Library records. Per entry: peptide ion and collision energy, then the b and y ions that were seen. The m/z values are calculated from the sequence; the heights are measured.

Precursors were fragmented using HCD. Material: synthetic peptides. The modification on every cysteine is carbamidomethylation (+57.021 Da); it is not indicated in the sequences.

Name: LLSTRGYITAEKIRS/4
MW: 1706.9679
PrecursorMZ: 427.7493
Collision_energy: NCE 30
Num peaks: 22
106.05 20 y1
227.18 70 b2
252.17 40 y4^2+
262.15 40 y2
316.69 30 y5^2+
352.21 100 y6^2+
375.24 160 y3
402.73 170 y7^2+
459.27 40 y8^2+
465.60 100 y12^3+
494.61 999 y13^3+
503.33 210 y4
532.30 609 y14^3+
540.81 30 y9^2+
569.32 10 y10^2+
632.37 250 y5
697.89 40 y12^2+
703.41 240 y6
741.41 80 y13^2+
791.44 70 b7
804.46 200 y7
917.54 20 y8

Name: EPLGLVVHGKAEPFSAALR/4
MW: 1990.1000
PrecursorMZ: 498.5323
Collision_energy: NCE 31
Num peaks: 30
175.12 220 y1
227.10 30 b2
259.16 50 y5^2+
288.20 80 y2
359.24 290 y3
381.22 360 y7^2+
428.57 230 y12^3+
430.28 410 y4
461.59 120 y13^3+
492.27 110 b14^3+
494.61 260 y14^3+
517.31 999 y5
532.31 140 y15^3+
545.31 140 y10^2+
551.32 589 b11^2+
568.64 120 b17^3+
573.82 210 y11^2+
589.01 250 y17^3+
606.34 30 b18^3+
642.35 719 y12^2+
664.38 250 y6
691.88 380 y13^2+
741.41 170 y14^2+
761.43 380 y7
797.96 40 y15^2+
826.47 110 y16^2+
890.47 60 y8
961.51 90 y9
1089.61 30 y10
1146.63 60 y11

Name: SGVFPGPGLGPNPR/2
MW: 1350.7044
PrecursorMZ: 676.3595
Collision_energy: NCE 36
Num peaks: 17
145.06 20 b2
175.12 10 y1
244.13 350 b3
272.17 60 y2
391.20 20 b4
404.23 260 y8^2+
432.74 50 y9^2+
481.26 240 y10^2+
483.27 100 y4
540.29 300 y5
554.80 70 y11^2+
653.37 70 y6
710.39 130 y7
807.45 220 y8
864.47 350 y9
961.52 999 y10
1108.59 60 y11

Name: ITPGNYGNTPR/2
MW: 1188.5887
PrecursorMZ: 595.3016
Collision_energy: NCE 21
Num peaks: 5
215.14 70 b2
488.24 999 y9^2+
538.76 40 y10^2+
544.28 10 y5
975.46 110 y9

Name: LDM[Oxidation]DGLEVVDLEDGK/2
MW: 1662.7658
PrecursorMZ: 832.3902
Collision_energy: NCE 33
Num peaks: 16
147.11 260 y1
204.13 739 y2
229.12 599 b2
319.16 869 y3
376.15 230 b3
448.20 539 y4
491.18 180 b4
548.20 160 b5
561.29 889 y5
676.31 999 y6
775.38 959 y7
874.45 709 y8
1003.49 799 y9
1116.58 210 y10
1173.60 380 y11
1288.63 210 y12

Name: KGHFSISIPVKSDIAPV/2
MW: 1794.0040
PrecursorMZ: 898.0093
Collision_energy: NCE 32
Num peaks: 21
215.14 999 y2
286.18 150 y3
323.18 80 b3
470.25 130 b4
484.27 40 b9^2+
557.28 50 b5
641.37 90 b12^2+
670.37 160 b6
698.88 220 b13^2+
729.41 50 y7
755.42 80 b14^2+
757.40 130 b7
790.94 170 b15^2+
870.48 689 b8
925.54 80 y9
1038.62 50 y10
1066.60 260 b10
1194.70 40 b11
1396.76 70 b13
1509.84 80 b14
1580.88 120 b15

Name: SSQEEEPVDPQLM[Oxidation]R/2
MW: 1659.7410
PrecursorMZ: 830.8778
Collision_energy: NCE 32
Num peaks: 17
175.07 40 b2
175.12 50 y1
303.13 90 b3
322.15 60 y2
432.17 170 b4
435.24 50 y3
486.25 70 y8^2+
561.22 110 b5
563.30 10 y4
660.35 999 y5
690.26 70 b6
775.38 150 y6
874.45 30 y7
971.50 769 y8
1100.54 150 y9
1229.58 100 y10
1358.63 50 y11

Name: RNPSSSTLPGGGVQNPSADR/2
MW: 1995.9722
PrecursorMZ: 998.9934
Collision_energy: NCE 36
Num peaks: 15
175.12 999 y1
271.15 289 b2
290.15 84 y2
545.27 337 y5
730.35 169 b7
843.43 385 b8
943.46 84 y9
1154.55 650 y12
1210.62 108 b13
1267.64 120 y13
1338.68 108 b14
1452.72 205 b15
1726.84 241 y18
1822.87 265 b19
1840.88 120 y19

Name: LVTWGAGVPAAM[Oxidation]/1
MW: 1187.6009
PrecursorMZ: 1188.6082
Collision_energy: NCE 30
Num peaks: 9
166.05 30 y1
213.16 20 b2
237.09 160 y2
308.13 40 y3
314.21 30 b3
405.18 999 y4
504.25 50 y5
685.37 100 b7
784.44 40 b8

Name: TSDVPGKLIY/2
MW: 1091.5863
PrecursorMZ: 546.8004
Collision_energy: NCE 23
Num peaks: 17
182.08 240 y1
189.09 120 b2
295.17 30 y2
304.11 390 b3
345.71 20 y6^2+
399.72 30 b8^2+
403.18 340 b4
456.26 50 b9^2+
500.24 10 b5
593.37 20 y5
685.35 20 b7
690.42 999 y6
789.49 60 y7
798.44 160 b8
904.51 130 y8
911.52 220 b9
991.55 10 y9

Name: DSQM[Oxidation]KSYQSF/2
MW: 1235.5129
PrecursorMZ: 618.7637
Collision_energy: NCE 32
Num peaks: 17
166.09 999 y1
203.07 240 b2
253.12 869 y2
331.12 230 b3
347.15 30 b6^2+
381.18 60 y3
428.68 40 b7^2+
478.16 260 b4
492.71 40 b8^2+
536.22 40 b9^2+
606.26 70 b5
693.29 210 b6
759.37 150 y6
856.35 130 b7
906.40 90 y7
984.41 120 b8
1071.44 30 b9

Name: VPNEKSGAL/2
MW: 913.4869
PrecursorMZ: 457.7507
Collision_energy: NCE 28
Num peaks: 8
132.10 50 y1
197.13 30 b2
408.22 999 y8^2+
475.29 30 y5
604.33 40 y6
718.37 150 y7
783.40 30 b8
815.43 140 y8